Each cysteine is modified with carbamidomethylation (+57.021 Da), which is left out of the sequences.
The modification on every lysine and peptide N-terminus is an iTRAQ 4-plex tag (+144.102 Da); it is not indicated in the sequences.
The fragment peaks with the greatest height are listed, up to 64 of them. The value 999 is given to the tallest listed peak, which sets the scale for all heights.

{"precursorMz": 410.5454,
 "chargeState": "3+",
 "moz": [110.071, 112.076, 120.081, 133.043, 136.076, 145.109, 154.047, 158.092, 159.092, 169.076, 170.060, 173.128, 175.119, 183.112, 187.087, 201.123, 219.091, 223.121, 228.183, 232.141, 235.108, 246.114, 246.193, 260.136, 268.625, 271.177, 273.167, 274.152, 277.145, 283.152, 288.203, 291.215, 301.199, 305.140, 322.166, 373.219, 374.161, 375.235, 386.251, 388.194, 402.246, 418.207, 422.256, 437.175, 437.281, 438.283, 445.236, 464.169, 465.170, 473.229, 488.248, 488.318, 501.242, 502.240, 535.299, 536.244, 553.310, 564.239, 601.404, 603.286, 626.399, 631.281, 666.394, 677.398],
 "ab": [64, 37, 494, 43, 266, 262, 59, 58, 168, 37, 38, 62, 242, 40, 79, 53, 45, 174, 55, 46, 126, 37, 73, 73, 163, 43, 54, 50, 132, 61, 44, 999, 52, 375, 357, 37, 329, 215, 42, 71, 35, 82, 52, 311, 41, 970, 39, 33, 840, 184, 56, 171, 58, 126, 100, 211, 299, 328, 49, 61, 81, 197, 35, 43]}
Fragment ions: {"291.215": "y1 +K", "438.283": "y2 +F", "553.310": "y3 +D", "666.394": "y4 +L", "305.140": "b1 +C", "465.170": "b2 +C", "564.239": "b3 +V", "535.299": "y3-H2O", "277.145": "a1", "437.175": "a2", "536.244": "a3", "120.081": "immonium F", "133.043": "immonium C(cam)", "145.109": "cleaved tag"}
Candidates, best first:
- CCVLDFK 99%
Modified residues: only the fixed ones
Chemical formula: C48[13C]6H88N12[15N]2O14S2
Intensity explained: 54%
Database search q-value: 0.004
Protein's organism: Mus musculus

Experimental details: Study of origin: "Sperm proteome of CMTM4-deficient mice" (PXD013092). Biological source: Mus musculus. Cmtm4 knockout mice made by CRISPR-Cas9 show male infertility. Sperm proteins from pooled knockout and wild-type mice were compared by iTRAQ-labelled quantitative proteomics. Sample conditions: material: sperm; itraq mix: Cmtm4 knockout and wild type. Digest: trypsin. Data were collected on Q Exactive.